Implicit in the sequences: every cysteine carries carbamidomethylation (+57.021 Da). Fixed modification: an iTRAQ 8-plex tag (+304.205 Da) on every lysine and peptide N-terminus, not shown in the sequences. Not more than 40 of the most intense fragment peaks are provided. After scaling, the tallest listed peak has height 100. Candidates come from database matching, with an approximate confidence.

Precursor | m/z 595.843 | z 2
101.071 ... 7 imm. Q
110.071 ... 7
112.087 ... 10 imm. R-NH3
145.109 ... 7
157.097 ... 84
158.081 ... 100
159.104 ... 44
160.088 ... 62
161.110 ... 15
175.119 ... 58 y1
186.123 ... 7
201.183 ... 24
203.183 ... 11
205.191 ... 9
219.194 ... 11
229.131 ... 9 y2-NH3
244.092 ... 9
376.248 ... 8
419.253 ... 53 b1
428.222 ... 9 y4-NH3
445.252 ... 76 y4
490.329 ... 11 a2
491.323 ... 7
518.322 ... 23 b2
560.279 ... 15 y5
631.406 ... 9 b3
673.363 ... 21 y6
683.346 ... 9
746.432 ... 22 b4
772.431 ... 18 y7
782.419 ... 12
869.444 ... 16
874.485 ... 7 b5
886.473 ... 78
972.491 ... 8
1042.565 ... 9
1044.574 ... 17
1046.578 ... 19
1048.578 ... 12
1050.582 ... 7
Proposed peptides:
1. NVLDQAAR (secure, 99%)
Mods: only the fixed ones; Molecular formula: C43[13C]7H87N16[15N]O16; Calculated monoisotopic mass: 1189.6722 Da; Explained intensity: 37%; Bond coverage: 6 of 7; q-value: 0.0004; Protein match: Catalase (PTTT1_LOCUS50403, A0A8J9X883); Organism: Phaeodactylum tricornutum; Order not shown by the fragments: none

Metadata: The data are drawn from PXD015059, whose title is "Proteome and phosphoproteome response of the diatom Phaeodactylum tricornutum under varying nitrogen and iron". Sample source (organism): Phaeodactylum tricornutum. Experimental condition: material: cells. Cleavage enzyme: trypsin. Measured on LTQ Orbitrap Velos.